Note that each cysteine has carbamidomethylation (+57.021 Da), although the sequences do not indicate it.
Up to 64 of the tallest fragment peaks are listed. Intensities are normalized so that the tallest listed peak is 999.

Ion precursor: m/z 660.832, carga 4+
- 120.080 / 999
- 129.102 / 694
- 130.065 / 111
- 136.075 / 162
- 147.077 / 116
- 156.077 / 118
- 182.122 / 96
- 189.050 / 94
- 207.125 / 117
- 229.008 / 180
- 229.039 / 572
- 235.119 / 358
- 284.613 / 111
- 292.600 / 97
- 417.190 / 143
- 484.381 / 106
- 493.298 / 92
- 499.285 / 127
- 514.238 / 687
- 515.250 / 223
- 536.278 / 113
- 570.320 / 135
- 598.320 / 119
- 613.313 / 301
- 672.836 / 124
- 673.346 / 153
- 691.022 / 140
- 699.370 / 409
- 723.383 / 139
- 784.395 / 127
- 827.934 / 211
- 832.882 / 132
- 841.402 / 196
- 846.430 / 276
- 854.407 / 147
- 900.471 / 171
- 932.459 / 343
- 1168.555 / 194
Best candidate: KAEVAAEFLNDRVPNCNVVPHFN
Estimated confidence: fairly high, 90%
PTMs: only the fixed ones
Intensity explained: 49%
Cleavages seen: 10 of 22
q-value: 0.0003
Protein match: NEDD8-activating enzyme E1 catalytic subunit (UBA3, Q8TBC4)
Residues: 124-146
Measured neutral mass: 2639.299 Da
Peak assignments:
120.080,immonium F
514.238,y4
699.370,b7
235.119,internal-PH
613.313,y5
846.430,b8
827.934,b15++
841.402,y14++
417.190,y3
570.320,b6
832.882,y14-NH3++
499.285,b5
672.836,b12++
207.125,internal-PH-CO

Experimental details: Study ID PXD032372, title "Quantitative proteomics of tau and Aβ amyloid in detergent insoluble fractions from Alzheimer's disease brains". The sample comes from Homo sapiens. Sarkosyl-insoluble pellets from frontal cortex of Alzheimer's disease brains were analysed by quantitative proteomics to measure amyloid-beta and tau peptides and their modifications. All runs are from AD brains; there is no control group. Experimental condition: material: frontal cortex; clinical group: Alzheimer's disease. Digested with Lys-N. Which instrument and fragmentation? Orbitrap Eclipse and HCD.